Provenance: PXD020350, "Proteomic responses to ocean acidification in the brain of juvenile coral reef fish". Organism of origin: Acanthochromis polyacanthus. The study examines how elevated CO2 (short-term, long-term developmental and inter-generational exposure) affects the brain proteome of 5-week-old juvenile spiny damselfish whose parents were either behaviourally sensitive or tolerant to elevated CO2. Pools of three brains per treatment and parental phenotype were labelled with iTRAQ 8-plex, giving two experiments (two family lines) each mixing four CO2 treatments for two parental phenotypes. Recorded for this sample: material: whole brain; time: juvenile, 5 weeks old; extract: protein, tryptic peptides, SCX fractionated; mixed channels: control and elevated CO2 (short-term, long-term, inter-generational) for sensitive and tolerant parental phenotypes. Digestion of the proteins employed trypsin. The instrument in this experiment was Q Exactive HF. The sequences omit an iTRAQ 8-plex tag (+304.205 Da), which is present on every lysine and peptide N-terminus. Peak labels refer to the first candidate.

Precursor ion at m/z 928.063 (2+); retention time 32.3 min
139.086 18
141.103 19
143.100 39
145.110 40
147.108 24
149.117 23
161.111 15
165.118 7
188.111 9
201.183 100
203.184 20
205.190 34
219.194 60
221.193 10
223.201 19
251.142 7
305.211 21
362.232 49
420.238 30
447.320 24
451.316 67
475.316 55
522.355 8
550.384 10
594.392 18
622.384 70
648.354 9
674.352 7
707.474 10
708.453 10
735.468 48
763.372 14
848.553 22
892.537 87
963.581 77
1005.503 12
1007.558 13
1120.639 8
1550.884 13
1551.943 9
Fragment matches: {"451.316": "y(1) +K", "550.384": "y(2) +V", "708.453": "y(4) +GT", "892.537": "y(6) +PS", "1007.558": "y(7) +D", "1120.639": "y(8) +I", "362.232": "b(1) +G", "475.316": "b(2) +L", "622.384": "b(3) +F", "735.468": "b(4) +I", "848.553": "b(5) +I", "963.581": "b(6) +D", "447.320": "a(2)", "594.392": "a(3)", "707.474": "a(4)", "305.211": "cleaved tag"}
Putative IDs: {"GLFIIDPSGTVK": "99%"}
Modifications: only the fixed ones
Calculated monoisotopic mass: 1854.1076 Da
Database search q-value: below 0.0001
Order not fixed by the main ion series: P7-S8, G9-T10